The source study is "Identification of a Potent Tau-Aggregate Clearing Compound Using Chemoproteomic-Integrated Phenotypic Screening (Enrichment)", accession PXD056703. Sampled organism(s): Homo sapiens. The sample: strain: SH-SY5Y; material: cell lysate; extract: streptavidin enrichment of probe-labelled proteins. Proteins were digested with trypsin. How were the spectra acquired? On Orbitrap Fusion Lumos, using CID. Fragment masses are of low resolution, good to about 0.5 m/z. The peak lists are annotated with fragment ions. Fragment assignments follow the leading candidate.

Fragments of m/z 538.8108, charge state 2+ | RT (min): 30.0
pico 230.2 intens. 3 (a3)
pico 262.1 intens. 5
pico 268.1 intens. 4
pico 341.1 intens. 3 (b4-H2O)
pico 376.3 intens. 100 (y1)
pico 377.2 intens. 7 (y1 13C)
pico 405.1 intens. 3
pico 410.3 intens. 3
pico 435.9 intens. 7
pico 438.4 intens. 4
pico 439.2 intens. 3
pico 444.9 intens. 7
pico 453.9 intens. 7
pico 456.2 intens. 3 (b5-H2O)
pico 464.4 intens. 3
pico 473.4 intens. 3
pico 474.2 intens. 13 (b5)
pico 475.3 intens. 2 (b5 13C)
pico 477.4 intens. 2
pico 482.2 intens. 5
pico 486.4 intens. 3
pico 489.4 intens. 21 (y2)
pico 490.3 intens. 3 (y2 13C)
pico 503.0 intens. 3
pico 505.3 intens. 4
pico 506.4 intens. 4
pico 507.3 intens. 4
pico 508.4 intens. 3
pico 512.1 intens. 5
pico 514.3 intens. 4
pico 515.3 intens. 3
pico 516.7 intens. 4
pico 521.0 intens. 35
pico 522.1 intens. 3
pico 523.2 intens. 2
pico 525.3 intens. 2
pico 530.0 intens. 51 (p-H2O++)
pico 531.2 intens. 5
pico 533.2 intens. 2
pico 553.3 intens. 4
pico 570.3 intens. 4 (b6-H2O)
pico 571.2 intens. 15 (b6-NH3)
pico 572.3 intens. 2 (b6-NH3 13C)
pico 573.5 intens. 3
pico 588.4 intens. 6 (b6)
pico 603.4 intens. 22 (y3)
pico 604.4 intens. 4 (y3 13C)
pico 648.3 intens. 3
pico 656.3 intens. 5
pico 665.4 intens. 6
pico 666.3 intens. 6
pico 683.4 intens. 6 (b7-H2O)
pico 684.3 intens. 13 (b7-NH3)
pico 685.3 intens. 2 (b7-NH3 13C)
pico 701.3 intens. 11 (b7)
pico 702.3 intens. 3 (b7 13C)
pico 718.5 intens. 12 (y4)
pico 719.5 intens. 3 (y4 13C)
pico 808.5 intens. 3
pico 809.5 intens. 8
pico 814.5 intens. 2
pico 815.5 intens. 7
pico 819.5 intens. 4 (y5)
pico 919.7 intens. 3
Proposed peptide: IGSTDNIK[TMT6plex] (confidence 99%)
PTMs: a TMT 6/10/11-plex tag on K8
Elemental formula: C43[13C]4H82N11[15N]O16
Precursor mass error: -0.5 ppm
Matched intensity: 62%
Taxon: Homo sapiens
Order not shown by the fragments: I1-S3